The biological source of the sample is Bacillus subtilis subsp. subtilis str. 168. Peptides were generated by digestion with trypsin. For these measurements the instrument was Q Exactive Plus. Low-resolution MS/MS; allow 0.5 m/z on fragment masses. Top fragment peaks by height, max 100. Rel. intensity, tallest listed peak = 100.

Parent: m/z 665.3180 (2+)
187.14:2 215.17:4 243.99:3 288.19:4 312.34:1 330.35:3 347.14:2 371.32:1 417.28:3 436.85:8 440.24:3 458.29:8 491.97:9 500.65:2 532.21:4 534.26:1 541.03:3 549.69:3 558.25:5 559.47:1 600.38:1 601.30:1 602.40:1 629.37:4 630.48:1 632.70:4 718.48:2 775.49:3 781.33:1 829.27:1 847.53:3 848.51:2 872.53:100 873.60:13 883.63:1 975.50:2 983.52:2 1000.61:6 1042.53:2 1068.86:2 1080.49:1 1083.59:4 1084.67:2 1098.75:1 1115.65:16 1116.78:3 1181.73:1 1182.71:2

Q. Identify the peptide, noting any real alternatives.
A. TLDQPENDELR, 99%

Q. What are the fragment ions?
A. 187.14 [a2], 215.17 [b2], 288.19 [y2], 330.35 [b3], 417.28 [y3], 436.85 [y7 2+], 440.24 [b4-H2O], 458.29 [b4], 491.97 [y8-H2O 2+], 532.21 [y4], 558.25 [y9 2+], 629.37 [y5-NH3], 630.48 [y5-NH3 isotope], 775.49 [y6], 872.53 [y7], 873.60 [y7 isotope], 1000.61 [y8], 1042.53 [b9], 1115.65 [y9], 1116.78 [y9 isotope]

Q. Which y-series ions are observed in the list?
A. y2, y3, y4, y6, y7, y8 and y9.

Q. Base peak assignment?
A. It is y7 at m/z 872.53: the last 7 residues (PENDELR), charge 1+.

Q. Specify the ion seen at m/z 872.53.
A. At m/z 872.53 the ion is y7, which denotes the last 7 residues (PENDELR), charge 1+.

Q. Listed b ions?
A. b2, b3, b4 and b9.